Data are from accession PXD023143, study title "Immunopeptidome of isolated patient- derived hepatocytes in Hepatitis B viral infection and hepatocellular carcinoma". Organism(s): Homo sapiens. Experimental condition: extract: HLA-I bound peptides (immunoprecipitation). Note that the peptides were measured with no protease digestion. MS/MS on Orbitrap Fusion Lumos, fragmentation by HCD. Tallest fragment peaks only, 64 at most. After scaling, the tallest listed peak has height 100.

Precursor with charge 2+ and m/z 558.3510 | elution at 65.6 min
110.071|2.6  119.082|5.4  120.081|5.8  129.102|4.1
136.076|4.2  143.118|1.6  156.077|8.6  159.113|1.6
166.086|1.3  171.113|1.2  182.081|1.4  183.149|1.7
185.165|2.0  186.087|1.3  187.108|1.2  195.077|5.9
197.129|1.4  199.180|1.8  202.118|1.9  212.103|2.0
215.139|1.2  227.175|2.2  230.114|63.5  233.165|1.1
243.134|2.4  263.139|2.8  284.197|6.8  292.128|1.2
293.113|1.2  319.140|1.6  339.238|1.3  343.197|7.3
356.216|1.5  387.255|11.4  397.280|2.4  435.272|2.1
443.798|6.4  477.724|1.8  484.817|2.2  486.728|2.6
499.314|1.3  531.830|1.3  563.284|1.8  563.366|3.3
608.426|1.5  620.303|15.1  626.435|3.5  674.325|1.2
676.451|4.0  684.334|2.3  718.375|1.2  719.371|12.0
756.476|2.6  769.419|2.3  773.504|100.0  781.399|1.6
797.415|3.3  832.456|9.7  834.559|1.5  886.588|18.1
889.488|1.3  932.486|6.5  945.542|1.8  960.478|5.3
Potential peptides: {"TQIPLKLRF": "confident, 99%"}
Chemical formula: C53H90N14O12
Monoisotopic mass: 1114.6863 Da
Precursor mass error: +1.1 ppm
Matched intensity: 61%
Cleavages seen: 6 of 8
Protein match: Cytochrome P450 3A7 (CYP3A7, P24462)
Residues: 471-479
Organism: Homo sapiens
Neutral mass: 1114.687 Da
Stretches of unproven order: T1-Q2, L7-R8
Explained peaks:
y1	166.086
y3	435.272
y4	563.366
y5	676.451
y6	773.504
y6^2+	387.255
y7	886.588
y7^2+	443.798
b2	230.114
b3	343.197
y6-17	756.476
y8-17^2+	499.314
b2-18	212.103
a2	202.118
internal-PLK	339.238
internal-PLKLR	608.426
imm F	120.081